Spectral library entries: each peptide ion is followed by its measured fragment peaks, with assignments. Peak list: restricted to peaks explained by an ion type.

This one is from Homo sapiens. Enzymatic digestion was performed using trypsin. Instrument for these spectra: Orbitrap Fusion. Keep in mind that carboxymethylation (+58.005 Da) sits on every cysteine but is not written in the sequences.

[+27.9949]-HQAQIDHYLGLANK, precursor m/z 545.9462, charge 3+
(110.07,1000) [imm(H)] (129.10,924) [y1-H2O] (136.08,442) [imm(Y)] (147.11,381) [y1] (166.06,490) [b1] (261.16,332) [y2] (294.12,440) [b2] (332.20,233) [y3] (365.16,246) [b3] (420.69,278) [b7-H2O(2+)]
(429.70,499) [b7(2+)] (502.30,399) [y5] (511.23,231) [b8(2+)] (540.28,387) [precursor-NH3(3+)] (587.78,229) [b10-NH3(2+)] (596.29,503) [b10(2+)] (615.39,370) [y6] (721.33,361) [b6] (778.46,283) [y7]
Match probability: 0.85

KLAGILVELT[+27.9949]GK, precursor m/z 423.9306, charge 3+
(129.10,508) [y1-H2O] (147.11,161) [y1] (186.12,125) [y2-H2O] (201.12,151) [int VE-CO] (204.14,369) [y2] (229.12,218) [int VE] (242.15,209) [int LAG] (315.17,891) [y3-H2O] (333.18,198) [y3] (355.24,293) [int LAGI]
(370.25,141) [b4] (428.26,145) [y4-H2O] (446.26,574) [y4] (455.34,430) [a5] (483.33,1000) [b5] (557.30,407) [y5-H2O] (568.42,346) [a6] (575.31,915) [y5] (596.42,672) [b6] (674.38,634) [y6]
Match probability: 0.90

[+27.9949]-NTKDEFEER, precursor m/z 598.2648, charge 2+
(120.08,41) [imm(F)] (158.09,35) [y1-NH3] (175.12,215) [y1] (212.14,27) [int TK-H2O] (216.10,50) [a2] (226.08,75) [b2-H2O] (230.15,40) [int TK] (304.16,264) [y2] (354.18,91) [b3-H2O] (355.17,52) [y5(2+)]
(433.21,67) [y3] (468.21,42) [y7-NH3(2+)] (469.21,40) [b4-H2O] (476.73,107) [y7(2+)] (487.22,89) [b4] (527.25,54) [y8(2+)] (580.27,229) [y4] (589.26,165) [precursor-H2O(2+)] (589.76,216) [precursor-H2O(2+)+i] (616.26,30) [b5]
(691.31,60) [y5-H2O] (709.32,306) [y5] (824.35,1000) [y6] (952.44,169) [y7]
Match probability: 0.90